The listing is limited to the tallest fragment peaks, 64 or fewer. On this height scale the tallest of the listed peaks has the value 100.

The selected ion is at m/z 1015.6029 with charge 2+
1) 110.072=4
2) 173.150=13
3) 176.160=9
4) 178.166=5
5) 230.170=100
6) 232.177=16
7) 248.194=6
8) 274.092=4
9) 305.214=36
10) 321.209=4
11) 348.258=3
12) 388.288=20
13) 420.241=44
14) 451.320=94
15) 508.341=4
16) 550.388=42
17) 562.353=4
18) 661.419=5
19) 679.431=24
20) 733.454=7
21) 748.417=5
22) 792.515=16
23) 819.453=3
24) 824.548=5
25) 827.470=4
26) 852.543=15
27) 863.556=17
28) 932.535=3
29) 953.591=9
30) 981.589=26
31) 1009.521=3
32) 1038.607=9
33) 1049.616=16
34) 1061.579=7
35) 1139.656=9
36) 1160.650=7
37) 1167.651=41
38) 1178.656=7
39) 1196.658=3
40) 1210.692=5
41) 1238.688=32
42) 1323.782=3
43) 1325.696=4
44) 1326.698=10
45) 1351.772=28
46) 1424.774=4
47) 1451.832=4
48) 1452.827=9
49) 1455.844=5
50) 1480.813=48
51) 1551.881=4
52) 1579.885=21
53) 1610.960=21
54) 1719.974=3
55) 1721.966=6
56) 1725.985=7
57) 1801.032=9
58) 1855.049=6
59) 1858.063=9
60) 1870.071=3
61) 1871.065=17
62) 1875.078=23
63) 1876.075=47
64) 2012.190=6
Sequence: [+304.2071]-DK[+304.2071]EGEALEVK[+304.2071] (99%)
Mods: a TMTpro tag on the N-terminus, a TMTpro tag on K2 and a TMTpro tag on K10; Chemical formula: C71[13C]21H155N15[15N]6O28; Error: +1.7 ppm; Explained intensity: 61%; Cleavages seen: 9 of 9; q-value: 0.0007; Organism: Homo sapiens; Measured neutral mass: 2029.191 Da
Peak identities: 305.214 -> whole tag; 420.241 -> b(1); 451.320 -> y(1); 550.388 -> y(2); 562.353 -> internal K[+304.2071]E; 661.419 -> y(3)-H2O; 679.431 -> y(3); 748.417 -> internal K[+304.2071]EGE; 792.515 -> y(4); 824.548 -> a(2); 852.543 -> b(2); 863.556 -> y(5); 953.591 -> a(3); 981.589 -> b(3); 1038.607 -> b(4); 1049.616 -> y(7); 1139.656 -> a(5); 1160.650 -> y(8)-H2O; 1167.651 -> b(5); 1178.656 -> y(8); 1210.692 -> a(6); 1238.688 -> b(6); 1323.782 -> a(7); 1351.772 -> b(7); 1452.827 -> a(8); 1480.813 -> b(8); 1551.881 -> a(9); 1579.885 -> b(9); 1610.960 -> y(9)

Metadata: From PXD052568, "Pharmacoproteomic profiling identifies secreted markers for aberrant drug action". Source species: Homo sapiens. Protein digestion was performed with trypsin.